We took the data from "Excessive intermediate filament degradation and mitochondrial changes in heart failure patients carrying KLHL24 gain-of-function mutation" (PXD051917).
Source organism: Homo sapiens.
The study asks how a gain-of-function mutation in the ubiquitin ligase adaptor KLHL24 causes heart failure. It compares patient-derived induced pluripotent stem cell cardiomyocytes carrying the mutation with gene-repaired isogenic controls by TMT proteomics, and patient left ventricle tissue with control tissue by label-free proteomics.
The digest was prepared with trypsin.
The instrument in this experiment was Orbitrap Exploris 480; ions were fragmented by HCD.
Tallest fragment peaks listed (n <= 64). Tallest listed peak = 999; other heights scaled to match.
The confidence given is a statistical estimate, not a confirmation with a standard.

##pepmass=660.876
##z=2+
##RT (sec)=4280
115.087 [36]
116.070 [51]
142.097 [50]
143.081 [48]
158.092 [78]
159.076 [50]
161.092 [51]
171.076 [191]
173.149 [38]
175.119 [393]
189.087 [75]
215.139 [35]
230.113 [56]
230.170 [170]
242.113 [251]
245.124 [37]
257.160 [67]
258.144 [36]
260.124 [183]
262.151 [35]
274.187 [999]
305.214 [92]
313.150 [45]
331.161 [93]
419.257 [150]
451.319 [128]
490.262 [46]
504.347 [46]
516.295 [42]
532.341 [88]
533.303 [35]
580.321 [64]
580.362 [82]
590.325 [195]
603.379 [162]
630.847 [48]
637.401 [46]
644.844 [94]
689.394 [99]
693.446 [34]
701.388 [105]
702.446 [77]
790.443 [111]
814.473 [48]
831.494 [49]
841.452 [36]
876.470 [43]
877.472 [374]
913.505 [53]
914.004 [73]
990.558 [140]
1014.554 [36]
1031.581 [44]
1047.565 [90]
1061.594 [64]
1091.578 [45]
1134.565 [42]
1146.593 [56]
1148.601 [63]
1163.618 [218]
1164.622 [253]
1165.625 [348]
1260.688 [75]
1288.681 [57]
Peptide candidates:
1) [TMTpro]-NIAVETDVR - 99%
Modifications: a TMTpro tag on the N-terminus | Chemical formula: C50[13C]7H98N14[15N]2O19 | Bonds covered: 7 of 8 | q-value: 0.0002 | Source protein: Ashwin (C2orf49, Q9BVC5) | Location: 35-43 | Observed mass: 1319.737 Da
Peak identities: 158.092 = y1-NH3, 175.119 = y1, 257.160 = y2-NH3, 274.187 = y2, 305.214 = cleaved tag, 419.257 = b1, 490.262 = y4, 504.347 = a2, 532.341 = b2, 603.379 = b3, 702.446 = b4, 831.494 = b5, 1047.565 = b7